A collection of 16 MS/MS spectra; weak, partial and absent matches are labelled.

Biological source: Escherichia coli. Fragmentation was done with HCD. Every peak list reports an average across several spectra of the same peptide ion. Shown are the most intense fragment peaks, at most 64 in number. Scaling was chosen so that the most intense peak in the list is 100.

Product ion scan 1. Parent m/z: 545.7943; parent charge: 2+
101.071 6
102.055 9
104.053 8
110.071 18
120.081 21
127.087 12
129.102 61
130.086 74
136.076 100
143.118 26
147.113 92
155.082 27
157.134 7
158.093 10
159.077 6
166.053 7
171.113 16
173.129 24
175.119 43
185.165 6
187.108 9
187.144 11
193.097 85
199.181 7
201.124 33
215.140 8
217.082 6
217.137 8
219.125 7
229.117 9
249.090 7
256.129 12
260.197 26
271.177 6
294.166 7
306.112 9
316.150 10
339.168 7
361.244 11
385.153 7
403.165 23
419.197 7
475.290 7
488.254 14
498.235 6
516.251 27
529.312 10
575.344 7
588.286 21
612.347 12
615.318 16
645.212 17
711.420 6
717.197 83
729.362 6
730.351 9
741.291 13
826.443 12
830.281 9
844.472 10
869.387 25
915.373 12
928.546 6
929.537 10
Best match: PGTM(+15.99)LVN(+0.98)TIK - 99%
Explained intensity: 39%
Interpreted peaks: 104.053 -> immonium M; 127.087 -> a2+; 129.102 -> y1-H2O+; 130.086 -> y1-NH3+; 147.113 -> y1+; 155.082 -> b2+; 256.129 -> b3+; 260.197 -> y2+; 306.112 -> internal GTM(+15.99); 316.150 -> internal VN(+0.98)T; 339.168 -> b4-CH4SO+; 361.244 -> y3+; 385.153 -> b4-H2O+; 403.165 -> b4+; 419.197 -> internal GTM(+15.99)L; 488.254 -> a5+; 498.235 -> b5-H2O+; 516.251 -> b5+; 575.344 -> y5+; 615.318 -> b6+; 730.351 -> b7+; 929.537 -> y9-CH4SO+

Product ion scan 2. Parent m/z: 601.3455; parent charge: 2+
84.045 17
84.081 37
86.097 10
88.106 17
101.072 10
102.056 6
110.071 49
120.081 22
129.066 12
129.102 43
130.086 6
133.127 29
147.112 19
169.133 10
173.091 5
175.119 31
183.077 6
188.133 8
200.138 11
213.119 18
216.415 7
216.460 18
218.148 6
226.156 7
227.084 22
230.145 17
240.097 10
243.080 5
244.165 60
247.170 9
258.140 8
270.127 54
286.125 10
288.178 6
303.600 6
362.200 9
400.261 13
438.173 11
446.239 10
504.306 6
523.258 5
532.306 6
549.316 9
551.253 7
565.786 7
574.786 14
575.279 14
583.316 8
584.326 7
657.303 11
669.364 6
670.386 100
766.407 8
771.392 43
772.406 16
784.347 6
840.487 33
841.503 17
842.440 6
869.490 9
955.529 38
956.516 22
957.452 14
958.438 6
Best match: NK(+4.03)DGIPAVVER - 90%
Explained intensity: 29%
Interpreted peaks: 84.045 -> immonium E-H2O; 86.097 -> immonium L/I; 102.056 -> immonium E; 175.119 -> y1+; 230.145 -> b2-NH3+; 247.170 -> b2+; 258.140 -> b5-NH3++; 362.200 -> b3+; 504.306 -> a5+; 532.306 -> b5+; 670.386 -> y6+; 840.487 -> y8+; 841.503 -> y8+ 13C; 955.529 -> y9+

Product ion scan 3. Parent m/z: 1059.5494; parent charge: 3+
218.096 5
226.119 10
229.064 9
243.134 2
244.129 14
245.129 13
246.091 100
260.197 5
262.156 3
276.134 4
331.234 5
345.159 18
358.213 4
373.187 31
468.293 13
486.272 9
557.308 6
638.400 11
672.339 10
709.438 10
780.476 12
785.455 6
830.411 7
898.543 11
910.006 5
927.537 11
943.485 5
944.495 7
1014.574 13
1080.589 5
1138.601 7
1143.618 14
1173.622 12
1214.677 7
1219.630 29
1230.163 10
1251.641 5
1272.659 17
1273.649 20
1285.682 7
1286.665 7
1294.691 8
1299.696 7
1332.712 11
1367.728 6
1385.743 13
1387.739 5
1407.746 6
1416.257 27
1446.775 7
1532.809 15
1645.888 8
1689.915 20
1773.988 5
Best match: MN(+0.98)VPFQLADSALDKLFLEESFAAGLHALK - 60%; or MNVPFQ(+0.98)LADSALDKLFLEESFAAGLHALK - 35%
Interpreted peaks (first sequence): 229.064 -> b2-H2O+; 260.197 -> y2+; 331.234 -> y3+; 373.187 -> internal PFQ; 468.293 -> y4+; 486.272 -> internal PFQL; 557.308 -> internal PFQLA; 638.400 -> y6+; 672.339 -> internal PFQLAD; 709.438 -> y7+; 780.476 -> y8+; 927.537 -> y9+; 944.495 -> y26+++; 1014.574 -> y10+; 1080.589 -> y20++; 1143.618 -> y11+; 1173.622 -> y22++; 1230.163 -> y23++; 1272.659 -> y12+; 1273.649 -> y12+ 13C; 1285.682 -> y24-NH3++; 1367.728 -> y25++; 1385.743 -> y13+; 1407.746 -> y26-NH3++; 1416.257 -> y26++; 1532.809 -> y14+; 1645.888 -> y15+; 1773.988 -> y16+

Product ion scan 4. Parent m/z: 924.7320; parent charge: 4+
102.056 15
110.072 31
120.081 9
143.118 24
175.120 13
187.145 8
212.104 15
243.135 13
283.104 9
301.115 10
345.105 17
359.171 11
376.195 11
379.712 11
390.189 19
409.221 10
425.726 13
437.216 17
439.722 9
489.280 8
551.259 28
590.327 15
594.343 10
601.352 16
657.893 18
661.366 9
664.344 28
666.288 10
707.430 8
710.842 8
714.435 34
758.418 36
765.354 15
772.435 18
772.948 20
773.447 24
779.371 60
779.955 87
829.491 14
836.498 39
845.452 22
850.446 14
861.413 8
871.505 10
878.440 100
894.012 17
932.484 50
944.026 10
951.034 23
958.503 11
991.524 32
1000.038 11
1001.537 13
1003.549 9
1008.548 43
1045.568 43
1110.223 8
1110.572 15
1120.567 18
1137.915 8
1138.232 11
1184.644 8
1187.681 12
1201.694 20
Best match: N(+0.98)AAKIITHPNFN(+0.98)GNTLDNDIMLIKLSSPATLNSR - 40%; or NAAKIITHPNFN(+0.98)GN(+0.98)TLDNDIMLIKLSSPATLNSR - 10%; or NAAKIITHPN(+0.98)FN(+0.98)GNTLDNDIMLIKLSSPATLNSR - 10%; or N(+0.98)AAKIITHPNFNGN(+0.98)TLDNDIMLIKLSSPATLNSR - 5%
Interpreted peaks (first sequence): 110.072 -> immonium H; 120.081 -> immonium F; 175.120 -> y1+; 345.105 -> internal DND; 359.171 -> y3-NH3+; 376.195 -> y3+; 379.712 -> y7++; 489.280 -> y4+; 590.327 -> y5+; 661.366 -> y6+; 758.418 -> y7+; 845.452 -> y8+; 932.484 -> y9+; 1045.568 -> y10+

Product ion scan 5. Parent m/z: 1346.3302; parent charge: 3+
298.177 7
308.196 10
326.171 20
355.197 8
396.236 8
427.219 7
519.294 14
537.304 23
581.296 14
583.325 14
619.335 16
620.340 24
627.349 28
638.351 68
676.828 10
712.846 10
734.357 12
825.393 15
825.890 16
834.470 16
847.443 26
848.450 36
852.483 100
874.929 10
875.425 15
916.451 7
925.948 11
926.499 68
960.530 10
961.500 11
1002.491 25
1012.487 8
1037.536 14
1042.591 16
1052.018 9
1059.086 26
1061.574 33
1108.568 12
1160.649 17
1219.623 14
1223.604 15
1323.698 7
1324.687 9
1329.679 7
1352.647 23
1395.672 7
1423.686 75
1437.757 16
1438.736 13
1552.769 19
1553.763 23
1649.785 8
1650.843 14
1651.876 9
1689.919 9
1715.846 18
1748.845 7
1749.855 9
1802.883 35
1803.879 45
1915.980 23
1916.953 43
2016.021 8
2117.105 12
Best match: PAARPQETSVADEAPEVTATVISYDN(+0.98)YVTILDEETLK - 99%
Explained intensity: 45%
Interpreted peaks: 326.171 -> internal PEV; 396.236 -> b4+; 427.219 -> internal PEVT; 619.335 -> y5+; 676.828 -> b13++; 734.357 -> y6+; 825.393 -> b16++; 825.890 -> b16++ 13C; 847.443 -> y7+; 874.929 -> b17++; 875.425 -> b17++ 13C; 916.451 -> b18-H2O++; 960.530 -> y8+; 1002.491 -> b20-H2O++; 1037.536 -> b10+; 1052.018 -> b21-H2O++; 1061.574 -> y9+; 1108.568 -> b11+; 1160.649 -> y10+; 1223.604 -> b12+; 1323.698 -> y11+; 1324.687 -> y11+ 13C; 1352.647 -> b13+; 1423.686 -> b14+; 1438.736 -> y12+; 1553.763 -> y13+; 1649.785 -> b16+; 1748.845 -> b17+; 1749.855 -> b17+ 13C; 1803.879 -> y15+; 1916.953 -> y16+; 2016.021 -> y17+

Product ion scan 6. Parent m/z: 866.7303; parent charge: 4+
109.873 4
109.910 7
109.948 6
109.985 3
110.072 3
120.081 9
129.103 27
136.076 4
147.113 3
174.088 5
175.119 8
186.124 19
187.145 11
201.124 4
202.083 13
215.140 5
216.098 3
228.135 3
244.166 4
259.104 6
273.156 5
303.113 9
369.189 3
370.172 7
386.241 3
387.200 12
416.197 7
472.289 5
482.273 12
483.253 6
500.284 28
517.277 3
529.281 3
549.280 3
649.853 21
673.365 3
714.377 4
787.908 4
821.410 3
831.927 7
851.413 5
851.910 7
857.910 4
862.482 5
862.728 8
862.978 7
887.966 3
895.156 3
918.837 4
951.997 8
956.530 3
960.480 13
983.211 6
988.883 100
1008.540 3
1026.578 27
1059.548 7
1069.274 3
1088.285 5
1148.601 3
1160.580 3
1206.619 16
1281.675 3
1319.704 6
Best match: NSGKLPLALRPGMLIGALSFEPLSGPAARPYNR - 90%
Explained intensity: 66%
Interpreted peaks: 120.081 -> immonium F; 136.076 -> immonium Y; 174.088 -> a2+; 175.119 -> y1+; 186.124 -> internal GK; 201.124 -> internal LS; 202.083 -> b2+; 259.104 -> b3+; 273.156 -> internal SGK; 369.189 -> b4-H2O+; 370.172 -> b4-NH3+; 386.241 -> internal SGKL; 387.200 -> b4+; 472.289 -> a5+; 482.273 -> b5-H2O+; 483.253 -> b5-NH3+; 500.284 -> b5+; 549.280 -> y4+; 649.853 -> y12++; 714.377 -> y13++; 787.908 -> y14++; 862.482 -> precursor-NH3++++; 862.728 -> precursor-NH3++++ 13C; 862.978 -> precursor-NH3++++ 13C2; 887.966 -> y16++; 895.156 -> y25+++; 918.837 -> y26+++; 951.997 -> y18++; 956.530 -> y27+++; 988.883 -> y28+++; 1008.540 -> y19++; 1026.578 -> y29+++; 1069.274 -> y30+++; 1088.285 -> y31+++; 1281.675 -> y12-NH3+

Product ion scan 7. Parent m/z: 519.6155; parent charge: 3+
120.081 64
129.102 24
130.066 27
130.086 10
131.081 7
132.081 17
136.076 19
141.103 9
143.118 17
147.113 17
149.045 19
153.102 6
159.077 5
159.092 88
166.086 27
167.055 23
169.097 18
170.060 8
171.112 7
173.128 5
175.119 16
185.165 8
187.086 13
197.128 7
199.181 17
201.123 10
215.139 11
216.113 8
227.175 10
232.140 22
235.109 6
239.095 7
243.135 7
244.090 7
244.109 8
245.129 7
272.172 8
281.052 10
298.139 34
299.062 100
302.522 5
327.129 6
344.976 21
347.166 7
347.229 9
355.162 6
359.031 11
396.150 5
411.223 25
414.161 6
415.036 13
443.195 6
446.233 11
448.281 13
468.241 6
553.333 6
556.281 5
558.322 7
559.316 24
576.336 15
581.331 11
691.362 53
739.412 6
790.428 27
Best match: PAELLGWVDQTSLK - 99%
Explained intensity: 38%
Interpreted peaks: 129.102 -> y1-H2O+; 130.086 -> y1-NH3+; 141.103 -> a2+; 147.113 -> y1+; 159.092 -> immonium W; 169.097 -> b2+; 298.139 -> b3+; 347.229 -> y3+; 411.223 -> b4+; 448.281 -> y4+; 553.333 -> a6+; 558.322 -> y5-H2O+; 559.316 -> y5-NH3+; 576.336 -> y5+; 581.331 -> b6+; 691.362 -> y6+; 790.428 -> y7+

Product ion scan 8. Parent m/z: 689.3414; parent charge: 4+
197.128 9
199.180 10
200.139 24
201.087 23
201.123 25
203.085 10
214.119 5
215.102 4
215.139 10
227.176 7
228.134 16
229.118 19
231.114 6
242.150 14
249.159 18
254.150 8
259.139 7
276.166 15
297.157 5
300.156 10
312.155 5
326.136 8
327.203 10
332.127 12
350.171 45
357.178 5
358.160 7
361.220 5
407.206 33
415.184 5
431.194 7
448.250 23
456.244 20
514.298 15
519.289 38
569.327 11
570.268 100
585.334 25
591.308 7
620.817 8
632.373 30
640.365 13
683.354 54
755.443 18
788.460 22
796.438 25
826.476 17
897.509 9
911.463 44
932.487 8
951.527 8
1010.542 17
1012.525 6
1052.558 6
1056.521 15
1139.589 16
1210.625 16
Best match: NIVELAIEAGC(+57.02)N(+0.98)C(+57.02)VASTYGVLASVSR - 99%
Explained intensity: 29%
Interpreted peaks: 200.139 -> a2+; 228.134 -> b2+; 327.203 -> b3+; 361.220 -> y3+; 448.250 -> y4+; 456.244 -> b4+; 519.289 -> y5+; 569.327 -> b5+; 632.373 -> y6+; 640.365 -> b6+; 788.460 -> y8+; 951.527 -> y9+; 1010.542 -> b10+; 1052.558 -> y10+; 1139.589 -> y11+; 1210.625 -> y12+

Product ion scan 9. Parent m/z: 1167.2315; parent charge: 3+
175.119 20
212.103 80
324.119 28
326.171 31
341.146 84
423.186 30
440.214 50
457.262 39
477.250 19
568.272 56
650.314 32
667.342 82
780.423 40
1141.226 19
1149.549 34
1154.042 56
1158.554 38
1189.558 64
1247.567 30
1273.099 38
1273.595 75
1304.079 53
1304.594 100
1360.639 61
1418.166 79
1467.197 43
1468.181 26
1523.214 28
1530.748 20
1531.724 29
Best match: NPEVQVLLNDAPALGDYLDEESREHFAGLC(+57.02)K - 90%
Explained intensity: 57%
Interpreted peaks: 212.103 -> b2+; 324.119 -> b3-NH3+; 326.171 -> internal PEV; 341.146 -> b3+; 423.186 -> b4-NH3+; 440.214 -> b4+; 477.250 -> y4+; 568.272 -> b5+; 650.314 -> b6-NH3+; 667.342 -> b6+; 780.423 -> b7+; 1154.042 -> y20++; 1189.558 -> y21++; 1360.639 -> y24++; 1468.181 -> b26-NH3++; 1530.748 -> y27++; 1531.724 -> b28-H2O++

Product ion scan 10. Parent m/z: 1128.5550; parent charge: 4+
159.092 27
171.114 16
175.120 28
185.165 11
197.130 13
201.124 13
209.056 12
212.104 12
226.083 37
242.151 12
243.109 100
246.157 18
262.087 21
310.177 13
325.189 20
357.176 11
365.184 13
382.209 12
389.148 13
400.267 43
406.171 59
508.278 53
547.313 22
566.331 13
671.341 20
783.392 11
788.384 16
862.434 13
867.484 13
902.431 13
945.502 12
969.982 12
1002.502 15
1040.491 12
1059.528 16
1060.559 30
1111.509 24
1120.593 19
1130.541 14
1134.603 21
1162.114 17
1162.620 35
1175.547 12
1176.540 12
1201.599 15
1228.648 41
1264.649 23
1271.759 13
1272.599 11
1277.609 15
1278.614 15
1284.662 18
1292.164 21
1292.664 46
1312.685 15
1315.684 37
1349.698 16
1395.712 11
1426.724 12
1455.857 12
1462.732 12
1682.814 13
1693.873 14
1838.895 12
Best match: NQYYGITAGPAYRINDWASIYGVVGVGYGKFQTTEYPTYK - 90%
Explained intensity: 33%
Interpreted peaks: 159.092 -> immonium W; 226.083 -> b2-NH3+; 243.109 -> b2+; 310.177 -> y2+; 389.148 -> b3-NH3+; 406.171 -> b3+; 508.278 -> y4+; 671.341 -> y5+; 1130.541 -> y9+; 1264.649 -> y23++; 1277.609 -> y10+; 1278.614 -> b23-H2O++; 1462.732 -> y12+; 1682.814 -> b15+; 1838.895 -> y16+

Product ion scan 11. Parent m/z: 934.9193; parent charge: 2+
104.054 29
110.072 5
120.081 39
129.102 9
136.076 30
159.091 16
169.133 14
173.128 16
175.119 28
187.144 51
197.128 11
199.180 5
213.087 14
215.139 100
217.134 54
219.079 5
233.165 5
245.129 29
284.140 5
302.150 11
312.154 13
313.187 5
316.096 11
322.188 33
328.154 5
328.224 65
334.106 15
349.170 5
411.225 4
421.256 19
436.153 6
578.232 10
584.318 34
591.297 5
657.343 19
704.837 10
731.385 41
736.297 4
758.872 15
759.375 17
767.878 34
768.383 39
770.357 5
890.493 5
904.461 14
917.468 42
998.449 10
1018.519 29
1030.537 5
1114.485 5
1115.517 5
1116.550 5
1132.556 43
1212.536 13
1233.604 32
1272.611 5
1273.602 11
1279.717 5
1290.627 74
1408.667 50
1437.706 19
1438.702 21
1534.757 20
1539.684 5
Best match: MSDPFGTN(+0.98)TWFYVFR - 99%
Explained intensity: 37%
Interpreted peaks: 104.054 -> immonium M; 120.081 -> immonium F; 136.076 -> immonium Y; 159.091 -> immonium W; 175.119 -> y1+; 219.079 -> b2+; 302.150 -> internal PFG; 316.096 -> b3-H2O+; 322.188 -> y2+; 334.106 -> b3+; 421.256 -> y3+; 578.232 -> b5+; 584.318 -> y4+; 731.385 -> y5+; 736.297 -> b7+; 759.375 -> y12-H2O++; 768.383 -> y12++; 917.468 -> y6+; 1018.519 -> y7+; 1115.517 -> y8-H2O+; 1273.602 -> y10-H2O+; 1438.702 -> y11+

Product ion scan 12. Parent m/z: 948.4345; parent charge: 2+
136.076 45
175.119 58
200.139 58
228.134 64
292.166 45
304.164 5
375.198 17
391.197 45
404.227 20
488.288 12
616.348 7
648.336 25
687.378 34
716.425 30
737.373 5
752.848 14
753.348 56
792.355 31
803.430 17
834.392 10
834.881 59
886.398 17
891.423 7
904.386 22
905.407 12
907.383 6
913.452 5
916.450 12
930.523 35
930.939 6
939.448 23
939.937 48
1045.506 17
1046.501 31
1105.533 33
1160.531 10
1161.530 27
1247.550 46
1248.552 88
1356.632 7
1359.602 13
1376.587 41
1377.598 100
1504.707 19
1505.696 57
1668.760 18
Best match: NLYKESDEN(+0.98)DAQIAER - 99%
Explained intensity: 70%
Interpreted peaks: 136.076 -> immonium Y; 175.119 -> y1+; 200.139 -> a2+; 228.134 -> b2+; 292.166 -> internal YK; 304.164 -> y2+; 375.198 -> y3+; 391.197 -> b3+; 488.288 -> y4+; 616.348 -> y5+; 648.336 -> b5+; 687.378 -> y6+; 752.848 -> b13-NH3++; 753.348 -> y13++; 834.881 -> y14++; 891.423 -> y15++; 939.448 -> precursor-H2O++; 939.937 -> precursor-NH3++; 1046.501 -> y9+; 1161.530 -> y10+; 1248.552 -> y11+; 1359.602 -> y12-H2O+; 1377.598 -> y12+; 1505.696 -> y13+; 1668.760 -> y14+

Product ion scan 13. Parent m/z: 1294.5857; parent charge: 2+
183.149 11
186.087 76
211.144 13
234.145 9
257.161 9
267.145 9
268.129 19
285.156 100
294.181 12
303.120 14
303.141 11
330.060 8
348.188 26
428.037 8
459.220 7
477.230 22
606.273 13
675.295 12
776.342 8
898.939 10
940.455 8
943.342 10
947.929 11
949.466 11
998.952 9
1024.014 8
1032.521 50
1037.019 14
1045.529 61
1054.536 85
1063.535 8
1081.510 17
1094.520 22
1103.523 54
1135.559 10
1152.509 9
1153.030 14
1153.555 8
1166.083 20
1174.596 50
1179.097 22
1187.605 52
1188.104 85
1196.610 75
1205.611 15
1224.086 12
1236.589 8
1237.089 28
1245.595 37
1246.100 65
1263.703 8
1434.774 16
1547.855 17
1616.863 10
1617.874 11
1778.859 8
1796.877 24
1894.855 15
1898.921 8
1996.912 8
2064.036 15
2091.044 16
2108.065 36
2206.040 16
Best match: NAVPITPTLNREQLS(+79.97)TS(+79.97)EENSK - 75%; or NAVPITPTLNREQLS(+79.97)T(+79.97)SEENSK - 15%; or NAVPITPTLNREQLST(+79.97)S(+79.97)EENSK - 10%
Interpreted peaks (first sequence): 186.087 -> b2+; 234.145 -> y2+; 257.161 -> a3+; 267.145 -> b3-H2O+; 268.129 -> b3-NH3+; 285.156 -> b3+; 348.188 -> y3+; 459.220 -> y4-H2O+; 477.230 -> y4+; 606.273 -> y5+; 675.295 -> y6-H3PO4+; 776.342 -> y7-H3PO4+; 943.342 -> y8-H3PO4+; 947.929 -> y16-H3PO4++; 1103.523 -> y19-H3PO4++; 1152.509 -> y19++; 1153.030 -> y19++ 13C; 1245.595 -> precursor-H3PO4++; 1246.100 -> precursor-H3PO4++ 13C; 1434.774 -> b13+; 1547.855 -> b14+; 1616.863 -> b15-H3PO4+; 1617.874 -> b15-H3PO4+ 13C; 1894.855 -> y16-H3PO4+; 2206.040 -> y19-H3PO4+

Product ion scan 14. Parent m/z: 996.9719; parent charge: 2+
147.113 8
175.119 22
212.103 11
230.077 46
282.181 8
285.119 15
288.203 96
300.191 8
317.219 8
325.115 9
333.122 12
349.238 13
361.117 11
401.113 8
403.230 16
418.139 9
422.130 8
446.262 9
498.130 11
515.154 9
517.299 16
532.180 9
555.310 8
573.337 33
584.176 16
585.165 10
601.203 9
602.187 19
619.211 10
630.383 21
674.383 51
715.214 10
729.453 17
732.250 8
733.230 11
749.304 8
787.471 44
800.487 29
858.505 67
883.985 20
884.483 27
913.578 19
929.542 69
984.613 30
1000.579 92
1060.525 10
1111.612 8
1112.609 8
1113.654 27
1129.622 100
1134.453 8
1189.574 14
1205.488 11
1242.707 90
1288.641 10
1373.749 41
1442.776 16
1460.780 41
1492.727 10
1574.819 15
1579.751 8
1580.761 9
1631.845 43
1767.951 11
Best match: NN(+0.98)MGN(+0.98)SMLEAAALTGLDLR - 60%; or N(+0.98)NMGN(+0.98)SMLEAAALTGLDLR - 35%
Interpreted peaks (first sequence): 175.119 -> y1+; 230.077 -> b2+; 288.203 -> y2+; 333.122 -> a3+; 361.117 -> b3+; 401.113 -> b4-NH3+; 403.230 -> y3+; 418.139 -> b4+; 515.154 -> b5-H2O+; 573.337 -> y5+; 602.187 -> b6-H2O+; 674.383 -> y6+; 733.230 -> b7-H2O+; 787.471 -> y7+; 858.505 -> y8+; 929.542 -> y9+; 1000.579 -> y10+; 1111.612 -> y11-H2O+; 1112.609 -> y11-H2O+ 13C; 1129.622 -> y11+; 1242.707 -> y12+; 1373.749 -> y13+; 1442.776 -> y14-H2O+; 1460.780 -> y14+

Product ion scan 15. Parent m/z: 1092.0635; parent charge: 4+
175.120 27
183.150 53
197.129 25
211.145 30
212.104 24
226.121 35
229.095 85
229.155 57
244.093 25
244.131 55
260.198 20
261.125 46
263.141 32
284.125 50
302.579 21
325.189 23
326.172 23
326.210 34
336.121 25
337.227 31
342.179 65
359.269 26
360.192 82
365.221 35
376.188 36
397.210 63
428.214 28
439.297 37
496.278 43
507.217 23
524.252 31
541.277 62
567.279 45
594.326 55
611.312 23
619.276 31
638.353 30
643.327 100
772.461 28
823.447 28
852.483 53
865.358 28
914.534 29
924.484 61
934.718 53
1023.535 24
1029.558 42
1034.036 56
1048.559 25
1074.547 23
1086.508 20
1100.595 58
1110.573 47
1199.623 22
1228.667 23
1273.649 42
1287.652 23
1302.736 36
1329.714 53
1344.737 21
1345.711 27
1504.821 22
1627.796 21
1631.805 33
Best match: NNIQAPYALN(+0.98)VGQTLQVGNASGTPITGGNAITQADAAEQGVVIK - 45%; or NNIQAPYALNVGQTLQVGNASGTPITGGN(+0.98)AITQADAAEQGVVIK - 30%; or NNIQAPYALNVGQTLQVGN(+0.98)ASGTPITGGNAITQADAAEQGVVIK - 10%
Interpreted peaks (first sequence): 229.095 -> b2+; 260.198 -> y2+; 342.179 -> b3+; 359.269 -> y3+; 524.252 -> b5-NH3+; 541.277 -> b5+; 772.461 -> y7+; 914.534 -> y9+; 1029.558 -> y10+; 1100.595 -> y11+; 1199.623 -> b11+; 1228.667 -> y12+; 1329.714 -> y13+

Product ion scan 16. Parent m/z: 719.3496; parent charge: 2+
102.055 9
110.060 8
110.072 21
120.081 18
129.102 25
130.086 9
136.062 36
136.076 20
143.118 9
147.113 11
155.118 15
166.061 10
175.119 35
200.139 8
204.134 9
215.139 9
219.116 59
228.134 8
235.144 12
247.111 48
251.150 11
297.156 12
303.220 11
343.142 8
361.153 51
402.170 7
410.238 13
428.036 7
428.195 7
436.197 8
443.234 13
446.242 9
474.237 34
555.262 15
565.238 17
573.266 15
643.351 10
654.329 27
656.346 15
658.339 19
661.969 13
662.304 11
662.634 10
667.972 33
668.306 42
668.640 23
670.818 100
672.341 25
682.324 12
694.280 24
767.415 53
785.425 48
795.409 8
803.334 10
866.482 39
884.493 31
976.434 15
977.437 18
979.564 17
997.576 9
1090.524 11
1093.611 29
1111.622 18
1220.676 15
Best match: M(+15.99)VNLVIVSH(+79.97)SSR - 90%
Explained intensity: 22%
Interpreted peaks: 110.072 -> immonium H; 175.119 -> y1+; 219.116 -> a2+; 247.111 -> b2+; 297.156 -> b3-CH4SO+; 343.142 -> b3-H2O+; 361.153 -> b3+; 410.238 -> b4-CH4SO+; 446.242 -> a4+; 474.237 -> b4+